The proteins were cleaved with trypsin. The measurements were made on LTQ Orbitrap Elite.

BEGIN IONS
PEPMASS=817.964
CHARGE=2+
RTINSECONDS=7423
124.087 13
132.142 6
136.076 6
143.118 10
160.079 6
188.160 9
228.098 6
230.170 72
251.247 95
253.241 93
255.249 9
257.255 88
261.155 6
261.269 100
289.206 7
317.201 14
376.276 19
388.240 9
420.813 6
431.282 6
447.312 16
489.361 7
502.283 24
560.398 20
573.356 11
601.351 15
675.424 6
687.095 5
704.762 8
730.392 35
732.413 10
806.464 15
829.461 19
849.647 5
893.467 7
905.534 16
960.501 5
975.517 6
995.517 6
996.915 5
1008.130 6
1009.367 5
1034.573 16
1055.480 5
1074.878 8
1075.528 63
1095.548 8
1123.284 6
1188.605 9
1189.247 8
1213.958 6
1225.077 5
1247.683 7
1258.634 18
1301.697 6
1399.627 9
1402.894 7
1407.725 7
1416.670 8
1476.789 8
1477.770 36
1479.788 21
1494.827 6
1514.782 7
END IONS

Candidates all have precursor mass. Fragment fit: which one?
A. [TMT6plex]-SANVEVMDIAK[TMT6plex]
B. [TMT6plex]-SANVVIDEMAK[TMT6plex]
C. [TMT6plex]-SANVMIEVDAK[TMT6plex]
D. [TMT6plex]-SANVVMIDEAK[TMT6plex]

[TMT6plex]-SANVEVMDIAK[TMT6plex], choice A.

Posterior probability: 99%
Fragment annotation: 230.170 -> cleaved tag, 289.206 -> a1, 317.201 -> b1, 376.276 -> y1, 388.240 -> b2, 447.312 -> y2, 502.283 -> b3, 560.398 -> y3, 573.356 -> a4, 601.351 -> b4, 675.424 -> y4, 730.392 -> b5, 806.464 -> y5, 829.461 -> b6, 905.534 -> y6, 960.501 -> b7, 1034.573 -> y7, 1075.528 -> b8, 1188.605 -> b9, 1247.683 -> y9, 1301.697 -> y10-NH3